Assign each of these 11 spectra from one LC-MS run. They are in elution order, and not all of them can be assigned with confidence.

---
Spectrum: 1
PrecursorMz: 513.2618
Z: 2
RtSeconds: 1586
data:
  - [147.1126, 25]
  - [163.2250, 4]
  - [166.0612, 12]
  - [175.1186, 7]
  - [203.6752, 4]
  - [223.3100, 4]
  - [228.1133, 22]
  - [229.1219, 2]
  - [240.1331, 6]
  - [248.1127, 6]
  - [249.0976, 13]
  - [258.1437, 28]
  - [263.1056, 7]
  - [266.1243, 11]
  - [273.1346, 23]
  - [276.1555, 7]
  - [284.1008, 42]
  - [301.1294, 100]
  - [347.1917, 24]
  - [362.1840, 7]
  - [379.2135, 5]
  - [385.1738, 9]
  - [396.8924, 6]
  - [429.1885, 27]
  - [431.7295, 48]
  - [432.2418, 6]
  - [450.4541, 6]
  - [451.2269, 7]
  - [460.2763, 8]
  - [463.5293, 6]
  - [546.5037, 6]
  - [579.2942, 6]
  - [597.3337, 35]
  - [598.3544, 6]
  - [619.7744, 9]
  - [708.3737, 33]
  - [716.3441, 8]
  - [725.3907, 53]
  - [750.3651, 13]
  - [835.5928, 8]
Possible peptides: {"YHQHLAEK": "99%"}
Mods: none
Matched intensity: 62%
Bonds covered: 7 of 7
Peaks accounted for: 147.1126 is y1, 258.1437 is y2-H2O, 266.1243 is internal HQ, 273.1346 is a2, 276.1555 is y2, 301.1294 is b2, 347.1917 is y3, 429.1885 is b3, 431.7295 is y7++, 451.2269 is internal HLAE, 460.2763 is y4, 597.3337 is y5, 725.3907 is y6, 750.3651 is b6

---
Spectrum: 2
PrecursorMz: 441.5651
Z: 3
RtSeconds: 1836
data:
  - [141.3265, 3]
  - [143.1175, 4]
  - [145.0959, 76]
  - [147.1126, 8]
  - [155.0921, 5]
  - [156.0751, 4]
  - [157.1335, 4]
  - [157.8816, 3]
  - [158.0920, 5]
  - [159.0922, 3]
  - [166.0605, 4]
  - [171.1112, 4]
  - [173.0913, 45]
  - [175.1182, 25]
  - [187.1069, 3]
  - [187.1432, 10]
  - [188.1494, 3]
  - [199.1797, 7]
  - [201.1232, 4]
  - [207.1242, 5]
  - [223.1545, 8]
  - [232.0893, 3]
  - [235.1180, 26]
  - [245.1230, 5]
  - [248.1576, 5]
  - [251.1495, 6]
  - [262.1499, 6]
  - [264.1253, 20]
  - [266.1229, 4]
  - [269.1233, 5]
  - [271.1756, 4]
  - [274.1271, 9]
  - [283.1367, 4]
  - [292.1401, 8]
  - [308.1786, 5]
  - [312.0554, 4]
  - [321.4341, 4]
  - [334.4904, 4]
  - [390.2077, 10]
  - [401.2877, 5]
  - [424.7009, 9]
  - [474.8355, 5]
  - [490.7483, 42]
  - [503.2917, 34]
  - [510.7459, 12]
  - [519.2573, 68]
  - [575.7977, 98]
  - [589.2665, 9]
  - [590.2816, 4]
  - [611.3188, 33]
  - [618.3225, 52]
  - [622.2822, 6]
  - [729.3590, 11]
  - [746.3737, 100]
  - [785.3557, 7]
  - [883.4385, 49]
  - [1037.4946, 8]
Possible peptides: {"TALGPHQDLQSR": "99%"}
Mods: none
Matched intensity: 78%
Bonds covered: 11 of 11
Peaks accounted for: 143.1175 is internal LG-CO, 145.0959 is a2, 158.0920 is y1-NH3, 171.1112 is internal LG, 173.0913 is b2, 175.1182 is y1, 207.1242 is internal PH-CO, 235.1180 is internal PH, 245.1230 is y2-NH3, 262.1499 is y2, 266.1229 is internal HQ, 292.1401 is internal GPH, 390.2077 is y3, 490.7483 is y8++, 503.2917 is y4, 510.7459 is y9-NH3++, 519.2573 is y9++, 575.7977 is y10++, 611.3188 is y11++, 618.3225 is y5, 746.3737 is y6, 883.4385 is y7

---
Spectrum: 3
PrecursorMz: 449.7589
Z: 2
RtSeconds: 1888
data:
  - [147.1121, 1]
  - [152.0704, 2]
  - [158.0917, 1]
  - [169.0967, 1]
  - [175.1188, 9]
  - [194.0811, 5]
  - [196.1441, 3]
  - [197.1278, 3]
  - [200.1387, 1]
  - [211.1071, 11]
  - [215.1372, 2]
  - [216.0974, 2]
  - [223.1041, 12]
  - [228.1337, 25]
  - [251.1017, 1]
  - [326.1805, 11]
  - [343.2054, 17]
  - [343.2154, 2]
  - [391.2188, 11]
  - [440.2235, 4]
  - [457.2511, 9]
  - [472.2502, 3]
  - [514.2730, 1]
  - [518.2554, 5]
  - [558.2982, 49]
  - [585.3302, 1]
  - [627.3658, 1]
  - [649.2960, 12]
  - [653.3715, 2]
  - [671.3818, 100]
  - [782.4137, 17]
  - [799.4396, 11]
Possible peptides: {"VQITNPAR": "99%"}
Mods: none
Matched intensity: 85%
Bonds covered: 6 of 7
Peaks accounted for: 158.0917 is y1-NH3, 169.0967 is internal PA, 175.1188 is y1, 197.1278 is internal IT-H2O, 200.1387 is a2, 211.1071 is b2-NH3, 215.1372 is internal IT, 216.0974 is internal TN, 228.1337 is b2, 326.1805 is y3-NH3, 343.2054 is y3, 391.2188 is y7-H2O++, 440.2235 is y4-NH3, 457.2511 is y4, 558.2982 is y5, 671.3818 is y6, 782.4137 is y7-NH3, 799.4396 is y7

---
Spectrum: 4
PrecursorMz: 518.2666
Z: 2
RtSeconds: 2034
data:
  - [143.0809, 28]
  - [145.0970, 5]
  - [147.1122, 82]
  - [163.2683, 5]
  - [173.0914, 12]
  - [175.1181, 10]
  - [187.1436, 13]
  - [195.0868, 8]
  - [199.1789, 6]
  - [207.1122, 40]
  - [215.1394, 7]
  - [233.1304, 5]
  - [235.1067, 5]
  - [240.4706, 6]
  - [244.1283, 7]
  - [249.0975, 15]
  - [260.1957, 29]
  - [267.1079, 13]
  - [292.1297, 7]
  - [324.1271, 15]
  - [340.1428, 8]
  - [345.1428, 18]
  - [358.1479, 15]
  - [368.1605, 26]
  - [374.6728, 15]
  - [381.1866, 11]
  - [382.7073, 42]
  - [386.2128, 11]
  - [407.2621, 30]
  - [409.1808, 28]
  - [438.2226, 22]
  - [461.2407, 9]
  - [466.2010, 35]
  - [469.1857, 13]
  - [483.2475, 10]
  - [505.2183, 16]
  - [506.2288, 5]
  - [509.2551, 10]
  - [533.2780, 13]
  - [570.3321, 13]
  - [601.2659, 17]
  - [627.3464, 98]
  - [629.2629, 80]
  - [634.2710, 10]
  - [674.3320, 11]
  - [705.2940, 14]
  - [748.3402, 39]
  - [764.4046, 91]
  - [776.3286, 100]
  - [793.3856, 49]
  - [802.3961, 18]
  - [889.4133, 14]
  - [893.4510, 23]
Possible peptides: {"AAEHGYFLK": "99%"}
Mods: none
Matched intensity: 74%
Bonds covered: 7 of 8
Peaks accounted for: 143.0809 is b2, 147.1122 is y1, 195.0868 is internal HG, 244.1283 is a3, 249.0975 is internal EH-H2O, 260.1957 is y2, 267.1079 is internal EH, 324.1271 is internal EHG, 358.1479 is internal HGY, 368.1605 is internal GYF, 381.1866 is a4, 382.7073 is y6++, 407.2621 is y3, 409.1808 is b4, 438.2226 is y7-H2O++, 466.2010 is b5, 505.2183 is internal HGYF, 509.2551 is p-H2O++, 570.3321 is y4, 601.2659 is a6, 627.3464 is y5, 629.2629 is b6, 748.3402 is a7, 764.4046 is y6, 776.3286 is b7, 889.4133 is b8, 893.4510 is y7

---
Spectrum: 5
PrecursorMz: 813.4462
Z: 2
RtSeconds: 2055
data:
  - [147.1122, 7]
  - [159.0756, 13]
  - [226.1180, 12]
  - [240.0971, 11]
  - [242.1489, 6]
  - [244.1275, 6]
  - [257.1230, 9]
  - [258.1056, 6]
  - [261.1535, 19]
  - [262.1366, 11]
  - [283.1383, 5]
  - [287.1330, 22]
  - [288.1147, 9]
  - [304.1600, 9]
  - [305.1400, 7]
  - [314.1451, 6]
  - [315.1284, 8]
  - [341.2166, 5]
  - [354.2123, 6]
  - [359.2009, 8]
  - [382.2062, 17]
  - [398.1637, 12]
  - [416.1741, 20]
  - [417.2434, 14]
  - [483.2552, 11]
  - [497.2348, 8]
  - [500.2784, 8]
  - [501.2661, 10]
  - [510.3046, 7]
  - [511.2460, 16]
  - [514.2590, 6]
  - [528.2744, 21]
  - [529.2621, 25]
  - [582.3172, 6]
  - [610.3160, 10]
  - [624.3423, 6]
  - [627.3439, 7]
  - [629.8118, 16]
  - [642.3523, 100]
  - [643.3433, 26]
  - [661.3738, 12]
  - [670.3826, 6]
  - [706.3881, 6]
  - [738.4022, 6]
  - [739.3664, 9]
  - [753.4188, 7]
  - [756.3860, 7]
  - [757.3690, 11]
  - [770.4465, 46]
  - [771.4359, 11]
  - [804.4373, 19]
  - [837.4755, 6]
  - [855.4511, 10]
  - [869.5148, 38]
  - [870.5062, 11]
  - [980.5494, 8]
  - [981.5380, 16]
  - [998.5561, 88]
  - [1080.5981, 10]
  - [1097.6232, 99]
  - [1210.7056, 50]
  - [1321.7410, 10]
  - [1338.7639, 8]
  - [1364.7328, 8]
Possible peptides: {"TGQQ[+0.9840]LVEVKPQGVNK": "50%", "TGQ[+0.9840]QLVEVKPQGVNK": "45%"}
The fragments leave the site open.
Peaks accounted for for the first candidate: 147.1122 is y1, 159.0756 is b2, 226.1180 is internal PQ, 244.1275 is y2-NH3, 258.1056 is internal QQ[+0.9840], 261.1535 is y2, 283.1383 is internal PQG, 287.1330 is b3, 315.1284 is internal GQQ[+0.9840], 354.2123 is internal KPQ, 382.2062 is internal PQGV, 398.1637 is b4-H2O, 416.1741 is b4, 417.2434 is y4, 501.2661 is a5, 511.2460 is b5-H2O, 528.2744 is y5-NH3, 529.2621 is b5, 610.3160 is b6-H2O, 642.3523 is y6, 661.3738 is y12-H2O++, 670.3826 is y12++, 753.4188 is y7-NH3, 757.3690 is b7, 770.4465 is y7, 804.4373 is p-H2O++, 869.5148 is y8, 980.5494 is y9-H2O, 981.5380 is y9-NH3, 998.5561 is y9, 1080.5981 is y10-NH3, 1097.6232 is y10, 1210.7056 is y11, 1321.7410 is y12-H2O

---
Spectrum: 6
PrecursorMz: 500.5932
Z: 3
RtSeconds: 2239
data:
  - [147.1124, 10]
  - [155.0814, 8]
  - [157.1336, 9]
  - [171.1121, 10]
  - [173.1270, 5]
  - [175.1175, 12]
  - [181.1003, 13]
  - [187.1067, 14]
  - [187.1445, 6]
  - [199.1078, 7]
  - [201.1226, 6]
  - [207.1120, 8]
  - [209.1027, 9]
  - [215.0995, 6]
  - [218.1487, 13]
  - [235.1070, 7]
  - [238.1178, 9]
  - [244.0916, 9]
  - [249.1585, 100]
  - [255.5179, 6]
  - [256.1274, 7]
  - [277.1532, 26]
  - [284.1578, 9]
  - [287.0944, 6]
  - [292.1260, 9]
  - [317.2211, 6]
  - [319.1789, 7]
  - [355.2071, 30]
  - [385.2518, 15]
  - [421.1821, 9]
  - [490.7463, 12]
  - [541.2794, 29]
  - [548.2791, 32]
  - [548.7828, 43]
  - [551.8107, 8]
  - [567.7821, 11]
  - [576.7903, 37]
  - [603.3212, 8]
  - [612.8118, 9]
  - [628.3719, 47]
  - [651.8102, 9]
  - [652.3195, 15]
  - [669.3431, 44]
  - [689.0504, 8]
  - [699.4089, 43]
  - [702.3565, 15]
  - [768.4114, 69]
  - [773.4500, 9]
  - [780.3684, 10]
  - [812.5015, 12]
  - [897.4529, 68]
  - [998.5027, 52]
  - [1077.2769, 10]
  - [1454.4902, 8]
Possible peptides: {"LYAGPTEVQWHAK": "99%"}
Mods: none
Matched intensity: 64%
Bonds covered: 10 of 12
Peaks accounted for: 147.1124 is y1, 155.0814 is internal GP, 171.1121 is internal PT-CO, 199.1078 is internal PT, 201.1226 is y2-NH3, 207.1120 is internal YA-CO, 209.1027 is internal HA, 218.1487 is y2, 235.1070 is internal YA, 238.1178 is internal GPT-H2O, 249.1585 is a2, 256.1274 is internal GPT, 277.1532 is b2, 292.1260 is internal YAG, 355.2071 is y3, 490.7463 is y8-H2O++, 548.2791 is y9++, 548.7828 is y9++ M+1, 567.7821 is y10-H2O++, 576.7903 is y10++, 652.3195 is y5-NH3, 669.3431 is y5, 768.4114 is y6, 897.4529 is y7, 998.5027 is y8

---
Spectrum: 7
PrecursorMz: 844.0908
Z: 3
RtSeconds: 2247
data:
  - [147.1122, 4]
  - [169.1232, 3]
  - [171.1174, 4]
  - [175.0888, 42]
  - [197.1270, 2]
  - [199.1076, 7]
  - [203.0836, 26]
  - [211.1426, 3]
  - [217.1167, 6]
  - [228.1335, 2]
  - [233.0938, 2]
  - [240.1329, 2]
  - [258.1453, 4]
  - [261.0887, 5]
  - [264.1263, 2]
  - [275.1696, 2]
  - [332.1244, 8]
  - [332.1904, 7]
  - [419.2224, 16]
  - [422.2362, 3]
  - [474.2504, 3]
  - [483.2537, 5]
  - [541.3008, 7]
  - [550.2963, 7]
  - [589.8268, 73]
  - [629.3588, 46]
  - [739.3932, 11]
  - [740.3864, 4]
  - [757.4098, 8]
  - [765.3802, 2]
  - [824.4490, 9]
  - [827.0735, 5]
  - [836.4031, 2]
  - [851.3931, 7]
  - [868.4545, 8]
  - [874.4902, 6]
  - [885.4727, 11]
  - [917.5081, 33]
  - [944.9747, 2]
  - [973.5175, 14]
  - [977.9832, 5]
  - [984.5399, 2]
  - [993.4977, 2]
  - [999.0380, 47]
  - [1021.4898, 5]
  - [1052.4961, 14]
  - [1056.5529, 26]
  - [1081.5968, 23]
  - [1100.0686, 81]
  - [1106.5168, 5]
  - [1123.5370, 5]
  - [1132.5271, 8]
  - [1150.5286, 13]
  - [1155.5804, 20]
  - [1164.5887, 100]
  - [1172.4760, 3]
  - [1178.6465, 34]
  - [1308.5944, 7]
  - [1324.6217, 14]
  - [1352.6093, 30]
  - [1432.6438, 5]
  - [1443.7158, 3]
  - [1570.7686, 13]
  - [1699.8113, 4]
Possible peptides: {"AMESDYSVR[+14.0157]PTTPPVQQPLSGQK": "80%"}
Peaks accounted for: 147.1122 is y1, 175.0888 is a2, 197.1270 is internal PV, 199.1076 is internal PT, 203.0836 is b2, 211.1426 is internal PL, 228.1335 is internal VQ, 233.0938 is internal ME-CO, 258.1453 is y2-NH3, 261.0887 is internal ME, 275.1696 is y2, 332.1244 is b3, 332.1904 is y3, 419.2224 is y4, 422.2362 is internal PPVQ, 483.2537 is internal PLSGQ, 541.3008 is y10++, 550.2963 is internal PPVQQ, 589.8268 is y11++, 629.3588 is y6, 739.3932 is y14++, 740.3864 is y7-NH3, 757.4098 is y7, 868.4545 is y8-NH3, 885.4727 is y8, 917.5081 is y17++, 984.5399 is y9, 999.0380 is y18++, 1056.5529 is y19++, 1081.5968 is y10, 1100.0686 is y20++, 1155.5804 is y21-H2O++, 1164.5887 is y21++, 1178.6465 is y11, 1324.6217 is a12, 1352.6093 is b12, 1432.6438 is b13-NH3

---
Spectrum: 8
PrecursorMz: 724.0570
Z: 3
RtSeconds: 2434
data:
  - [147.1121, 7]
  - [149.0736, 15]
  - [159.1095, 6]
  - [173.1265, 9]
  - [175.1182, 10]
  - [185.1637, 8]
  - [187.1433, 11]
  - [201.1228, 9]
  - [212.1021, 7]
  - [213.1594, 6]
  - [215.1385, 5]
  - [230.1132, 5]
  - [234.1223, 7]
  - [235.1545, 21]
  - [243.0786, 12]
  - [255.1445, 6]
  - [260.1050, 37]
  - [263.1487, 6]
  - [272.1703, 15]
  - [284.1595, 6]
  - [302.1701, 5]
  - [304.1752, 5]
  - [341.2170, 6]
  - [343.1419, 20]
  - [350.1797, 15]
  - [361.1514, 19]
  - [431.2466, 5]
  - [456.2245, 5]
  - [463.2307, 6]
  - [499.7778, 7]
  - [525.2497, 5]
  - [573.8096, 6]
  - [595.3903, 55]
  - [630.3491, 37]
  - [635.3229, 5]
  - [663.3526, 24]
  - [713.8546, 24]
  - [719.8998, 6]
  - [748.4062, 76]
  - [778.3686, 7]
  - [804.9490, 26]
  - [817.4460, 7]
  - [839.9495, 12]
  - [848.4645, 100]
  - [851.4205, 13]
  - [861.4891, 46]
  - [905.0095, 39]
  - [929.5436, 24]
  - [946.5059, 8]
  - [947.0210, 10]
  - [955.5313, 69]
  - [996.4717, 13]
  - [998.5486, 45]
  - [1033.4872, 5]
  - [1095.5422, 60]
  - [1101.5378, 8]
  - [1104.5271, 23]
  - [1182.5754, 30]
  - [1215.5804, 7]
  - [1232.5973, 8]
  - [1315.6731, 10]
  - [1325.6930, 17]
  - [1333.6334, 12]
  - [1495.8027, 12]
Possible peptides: {"MQTISIGINNVHHEPILPR as its M+1 isotope": "99%"}
Mods: none
Matched intensity: 63%
Bonds covered: 12 of 18
Peaks accounted for: 173.1265 is internal IS-CO, 175.1182 is y1, 187.1433 is internal TI-CO, 201.1228 is internal IS, 212.1021 is internal QT-H2O, 215.1385 is internal TI, 230.1132 is internal QT, 243.0786 is b2-NH3, 255.1445 is y2-NH3, 260.1050 is b2, 272.1703 is y2, 284.1595 is internal TIS-H2O, 302.1701 is internal TIS, 343.1419 is b3-H2O, 361.1514 is b3, 431.2466 is y7++, 456.2245 is b4-H2O, 499.7778 is y8++, 595.3903 is y5, 663.3526 is y11++, 719.8998 is y12++, 748.4062 is y13++, 804.9490 is y14++, 839.9495 is y15-NH3++, 848.4645 is y15++, 861.4891 is y7, 905.0095 is y16++, 947.0210 is y17-NH3++, 955.5313 is y17++, 998.5486 is y8, 1325.6930 is y11, 1495.8027 is y13

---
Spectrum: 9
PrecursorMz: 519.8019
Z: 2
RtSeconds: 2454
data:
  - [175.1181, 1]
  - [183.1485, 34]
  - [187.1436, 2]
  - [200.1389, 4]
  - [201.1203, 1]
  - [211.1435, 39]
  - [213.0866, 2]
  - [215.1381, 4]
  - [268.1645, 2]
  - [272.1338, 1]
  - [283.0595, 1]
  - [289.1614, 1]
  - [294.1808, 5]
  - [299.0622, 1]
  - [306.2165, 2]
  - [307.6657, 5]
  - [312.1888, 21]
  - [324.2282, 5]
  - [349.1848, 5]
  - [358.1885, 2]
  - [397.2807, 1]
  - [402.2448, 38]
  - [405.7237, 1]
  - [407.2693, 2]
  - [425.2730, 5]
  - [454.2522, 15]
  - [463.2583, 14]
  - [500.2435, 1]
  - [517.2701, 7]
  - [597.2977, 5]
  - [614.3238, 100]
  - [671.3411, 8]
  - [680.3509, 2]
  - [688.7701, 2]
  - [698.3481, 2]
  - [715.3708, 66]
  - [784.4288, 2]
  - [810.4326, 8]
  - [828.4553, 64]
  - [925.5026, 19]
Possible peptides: {"LPLTPDLGGR": "99%"}
Mods: none
Matched intensity: 94%
Bonds covered: 8 of 9
Peaks accounted for: 175.1181 is y1, 183.1485 is a2, 187.1436 is internal LT-CO, 211.1435 is b2, 213.0866 is internal PD, 215.1381 is internal LT, 272.1338 is y3-NH3, 289.1614 is y3, 294.1808 is internal PLT-H2O, 306.2165 is b3-H2O, 307.6657 is y6++, 312.1888 is internal PLT, 324.2282 is b3, 349.1848 is y7-H2O++, 358.1885 is y7++, 397.2807 is a4, 402.2448 is y4, 405.7237 is y8-H2O++, 425.2730 is b4, 454.2522 is y9-H2O++, 463.2583 is y9++, 500.2435 is y5-NH3, 517.2701 is y5, 597.2977 is y6-NH3, 614.3238 is y6, 698.3481 is y7-NH3, 715.3708 is y7, 828.4553 is y8, 925.5026 is y9

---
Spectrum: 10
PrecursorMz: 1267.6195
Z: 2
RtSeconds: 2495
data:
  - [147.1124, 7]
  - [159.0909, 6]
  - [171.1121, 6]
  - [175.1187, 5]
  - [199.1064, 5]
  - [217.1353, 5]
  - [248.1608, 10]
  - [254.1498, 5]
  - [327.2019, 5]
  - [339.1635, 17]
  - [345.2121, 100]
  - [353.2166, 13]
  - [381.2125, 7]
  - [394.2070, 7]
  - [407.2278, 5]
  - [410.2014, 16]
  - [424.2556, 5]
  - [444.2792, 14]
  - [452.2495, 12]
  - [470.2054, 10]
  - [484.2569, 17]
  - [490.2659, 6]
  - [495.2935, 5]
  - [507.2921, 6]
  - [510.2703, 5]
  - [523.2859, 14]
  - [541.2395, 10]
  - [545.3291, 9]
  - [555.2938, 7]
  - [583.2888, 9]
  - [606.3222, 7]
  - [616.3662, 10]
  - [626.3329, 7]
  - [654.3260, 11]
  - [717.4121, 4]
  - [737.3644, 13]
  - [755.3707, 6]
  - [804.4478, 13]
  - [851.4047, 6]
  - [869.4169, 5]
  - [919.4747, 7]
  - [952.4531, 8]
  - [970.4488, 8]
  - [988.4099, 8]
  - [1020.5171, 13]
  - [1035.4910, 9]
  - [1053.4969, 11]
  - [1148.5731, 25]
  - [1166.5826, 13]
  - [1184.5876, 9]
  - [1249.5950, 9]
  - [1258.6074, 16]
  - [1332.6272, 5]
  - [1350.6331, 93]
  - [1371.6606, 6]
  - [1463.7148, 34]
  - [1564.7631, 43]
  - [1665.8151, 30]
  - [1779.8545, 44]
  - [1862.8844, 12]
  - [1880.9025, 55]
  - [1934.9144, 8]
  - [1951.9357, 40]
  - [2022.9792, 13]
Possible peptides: {"MLD[-18.0106]GLAATNTTISDQTDSTATVPTK": "85%"}
Mods: dehydration on D3
Matched intensity: 80%
Bonds covered: 19 of 24
Peaks accounted for: 147.1124 is y1, 171.1121 is internal GL, 199.1064 is internal PT, 217.1353 is a2, 248.1608 is y2, 327.2019 is y3-H2O, 339.1635 is internal D[-18.0106]GLA, 345.2121 is y3, 381.2125 is internal LD[-18.0106]GL, 444.2792 is y4, 545.3291 is y5, 555.2938 is a6, 583.2888 is b6, 616.3662 is y6, 626.3329 is a7, 654.3260 is b7, 717.4121 is y7, 737.3644 is b8-H2O, 755.3707 is b8, 804.4478 is y8, 851.4047 is b9-H2O, 869.4169 is b9, 919.4747 is y9, 952.4531 is b10-H2O, 1020.5171 is y10, 1053.4969 is b11-H2O, 1148.5731 is y11, 1166.5826 is b12-H2O, 1184.5876 is b12, 1258.6074 is p-H2O++, 1332.6272 is y13-H2O, 1350.6331 is y13, 1463.7148 is y14, 1564.7631 is y15, 1665.8151 is y16, 1779.8545 is y17, 1862.8844 is y18-H2O, 1880.9025 is y18, 1934.9144 is y19-NH3, 1951.9357 is y19, 2022.9792 is y20

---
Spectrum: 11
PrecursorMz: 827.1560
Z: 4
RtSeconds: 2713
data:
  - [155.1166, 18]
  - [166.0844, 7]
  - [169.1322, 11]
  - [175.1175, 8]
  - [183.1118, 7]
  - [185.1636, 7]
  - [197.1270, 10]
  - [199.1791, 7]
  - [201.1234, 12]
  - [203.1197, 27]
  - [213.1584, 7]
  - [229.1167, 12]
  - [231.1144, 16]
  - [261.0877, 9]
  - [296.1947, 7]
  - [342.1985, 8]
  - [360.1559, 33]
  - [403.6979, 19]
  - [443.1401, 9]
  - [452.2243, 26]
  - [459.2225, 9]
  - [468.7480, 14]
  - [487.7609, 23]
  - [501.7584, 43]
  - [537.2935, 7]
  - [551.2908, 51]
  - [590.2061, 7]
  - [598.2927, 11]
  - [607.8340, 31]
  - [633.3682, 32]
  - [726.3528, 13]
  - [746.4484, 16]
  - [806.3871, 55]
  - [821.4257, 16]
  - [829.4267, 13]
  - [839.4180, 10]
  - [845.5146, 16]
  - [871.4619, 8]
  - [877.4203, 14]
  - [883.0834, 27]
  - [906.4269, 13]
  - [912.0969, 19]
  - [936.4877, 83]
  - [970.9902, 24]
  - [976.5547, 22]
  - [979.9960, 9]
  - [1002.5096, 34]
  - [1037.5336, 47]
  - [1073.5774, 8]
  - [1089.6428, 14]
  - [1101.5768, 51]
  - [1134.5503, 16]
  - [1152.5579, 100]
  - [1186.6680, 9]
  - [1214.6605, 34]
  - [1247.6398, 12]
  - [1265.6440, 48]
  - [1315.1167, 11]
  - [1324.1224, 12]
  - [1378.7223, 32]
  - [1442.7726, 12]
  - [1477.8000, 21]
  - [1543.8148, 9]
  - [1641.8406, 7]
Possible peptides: {"VMEVISPDDDFVW[+31.9898]VHDYHLMVLPTFLR": "85%"}
Mods: dioxidation on W13
Matched intensity: 26%
Bonds covered: 13 of 26
Peaks accounted for: 175.1175 is y1, 203.1197 is a2, 231.1144 is b2, 342.1985 is internal EVI, 360.1559 is b3, 443.1401 is internal PDDD, 459.2225 is b4, 590.2061 is internal PDDDF, 633.3682 is y5, 746.4484 is y6, 821.4257 is y13++, 845.5146 is y7, 883.0834 is y21+++, 912.0969 is y22+++, 970.9902 is y15-H2O++, 976.5547 is y8, 979.9960 is y15++, 1089.6428 is y9, 1315.1167 is y21-H2O++, 1324.1224 is y21++, 1641.8406 is y13

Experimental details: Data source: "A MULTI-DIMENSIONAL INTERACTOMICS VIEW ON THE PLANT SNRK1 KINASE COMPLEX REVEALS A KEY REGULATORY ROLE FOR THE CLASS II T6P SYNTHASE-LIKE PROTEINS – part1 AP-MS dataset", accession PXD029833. Organism(s): Arabidopsis thaliana. Peptides were produced with trypsin as the protease.